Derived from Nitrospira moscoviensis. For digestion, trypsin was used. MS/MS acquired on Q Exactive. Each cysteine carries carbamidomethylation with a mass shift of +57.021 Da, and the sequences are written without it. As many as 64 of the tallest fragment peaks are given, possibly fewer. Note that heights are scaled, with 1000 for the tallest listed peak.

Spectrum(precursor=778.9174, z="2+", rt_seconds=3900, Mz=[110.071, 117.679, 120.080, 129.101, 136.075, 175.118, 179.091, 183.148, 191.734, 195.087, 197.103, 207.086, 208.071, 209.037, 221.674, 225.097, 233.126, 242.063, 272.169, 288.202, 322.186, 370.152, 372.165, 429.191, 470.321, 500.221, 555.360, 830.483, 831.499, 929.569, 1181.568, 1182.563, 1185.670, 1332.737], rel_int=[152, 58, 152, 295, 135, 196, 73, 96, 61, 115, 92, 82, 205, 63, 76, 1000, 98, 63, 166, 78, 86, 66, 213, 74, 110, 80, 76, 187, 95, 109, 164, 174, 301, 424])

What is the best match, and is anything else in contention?
SHFGAQVFQAVIPR, very high

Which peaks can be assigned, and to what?
110.071 imm. H
120.080 imm. F
175.118 y1
197.103 a2
207.086 b2-H2O
225.097 b2
272.169 y2
372.165 b3
429.191 b4
500.221 b5
555.360 y5
830.483 y7
1185.670 y11
1332.737 y12

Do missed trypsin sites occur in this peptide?
Zero missed sites.

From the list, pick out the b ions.
b2, b3, b4 and b5.